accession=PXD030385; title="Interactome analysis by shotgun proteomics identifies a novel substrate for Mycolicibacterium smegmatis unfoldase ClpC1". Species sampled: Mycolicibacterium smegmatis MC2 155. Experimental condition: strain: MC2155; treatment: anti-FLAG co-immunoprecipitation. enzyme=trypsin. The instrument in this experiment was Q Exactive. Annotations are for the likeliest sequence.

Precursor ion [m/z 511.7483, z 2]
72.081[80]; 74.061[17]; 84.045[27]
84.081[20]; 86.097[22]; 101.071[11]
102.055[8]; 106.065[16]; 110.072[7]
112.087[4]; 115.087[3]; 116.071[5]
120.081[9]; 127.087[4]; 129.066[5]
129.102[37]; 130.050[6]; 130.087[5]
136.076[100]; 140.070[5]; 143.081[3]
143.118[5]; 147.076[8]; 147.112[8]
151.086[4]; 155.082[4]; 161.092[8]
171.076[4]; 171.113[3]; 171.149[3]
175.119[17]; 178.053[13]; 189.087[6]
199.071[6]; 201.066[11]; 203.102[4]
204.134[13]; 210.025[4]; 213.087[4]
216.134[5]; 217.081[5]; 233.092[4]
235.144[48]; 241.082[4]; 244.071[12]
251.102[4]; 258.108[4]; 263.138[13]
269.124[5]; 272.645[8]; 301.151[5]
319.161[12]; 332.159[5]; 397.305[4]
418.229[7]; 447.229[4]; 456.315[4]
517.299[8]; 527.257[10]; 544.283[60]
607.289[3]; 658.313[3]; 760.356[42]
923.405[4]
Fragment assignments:
72.08	immonium V
74.06	immonium T
84.05	immonium E-H2O
102.06	immonium E
112.09	immonium R-NH3
127.09	int(PG-CO)
136.08	immonium Y
155.08	int(PG)
175.12	y1
189.09	int(SE-CO)
199.07	int(SE-H2O)
217.08	int(SE)
233.09	int(YS-H2O)
235.14	a2
251.10	int(YS)
263.14	b2
269.12	int(PGN)
272.65	y5^2+
332.16	b3-H2O
447.23	y4
527.26	y5-NH3
544.28	y5
760.36	y7
Rank 1: VYSEPGNTR
ID confidence: secure, 98%
Modified residues: none
Elemental formula: C43H67N13O16
Calculated mass: 1021.4829 Da
Precursor mass error: -0.8 ppm
Share of listed intensity explained: 60%
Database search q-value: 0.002
Source protein: histidine kinase (MSMEG_1515, A0QSK9)
Organism: Mycolicibacterium smegmatis